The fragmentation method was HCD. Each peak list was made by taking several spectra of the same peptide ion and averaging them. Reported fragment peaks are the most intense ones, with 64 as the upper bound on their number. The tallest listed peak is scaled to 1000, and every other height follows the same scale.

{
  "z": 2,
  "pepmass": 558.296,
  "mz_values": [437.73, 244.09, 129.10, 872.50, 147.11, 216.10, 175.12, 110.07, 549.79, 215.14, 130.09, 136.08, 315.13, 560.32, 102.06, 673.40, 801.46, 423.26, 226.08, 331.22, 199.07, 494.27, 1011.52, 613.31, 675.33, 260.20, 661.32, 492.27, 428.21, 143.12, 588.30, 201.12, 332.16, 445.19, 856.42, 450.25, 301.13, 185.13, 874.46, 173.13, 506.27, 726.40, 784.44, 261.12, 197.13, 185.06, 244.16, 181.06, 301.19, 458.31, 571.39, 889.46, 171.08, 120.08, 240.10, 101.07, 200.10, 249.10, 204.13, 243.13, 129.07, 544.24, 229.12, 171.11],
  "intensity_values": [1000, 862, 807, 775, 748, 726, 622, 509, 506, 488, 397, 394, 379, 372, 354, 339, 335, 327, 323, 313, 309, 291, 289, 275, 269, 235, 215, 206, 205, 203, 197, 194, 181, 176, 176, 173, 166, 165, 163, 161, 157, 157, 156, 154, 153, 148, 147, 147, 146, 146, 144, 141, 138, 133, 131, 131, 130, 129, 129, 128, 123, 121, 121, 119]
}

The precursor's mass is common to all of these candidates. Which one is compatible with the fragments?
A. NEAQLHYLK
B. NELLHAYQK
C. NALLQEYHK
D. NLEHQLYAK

Pick A, NEAQLHYLK.

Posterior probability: 0.99
What each peak is: imm(Q) (101.07) | imm(E) (102.06) | imm(H) (110.07) | y1-H2O (129.10) | y1-NH3 (130.09) | imm(Y) (136.08) | y1 (147.11) | AQ internal (200.10) | a2 (216.10) | b2-H2O (226.08) | b2 (244.09) | y2 (260.20) | HY internal (301.13) | b3 (315.13) | y3 (423.26) | AQLH internal (450.25) | y8-H2O^2 (492.27) | precursor-NH3^2 (549.79) | y4 (560.32) | y5 (673.40) | b6-H2O (675.33) | y6-NH3 (784.44) | y6 (801.46) | y7 (872.50)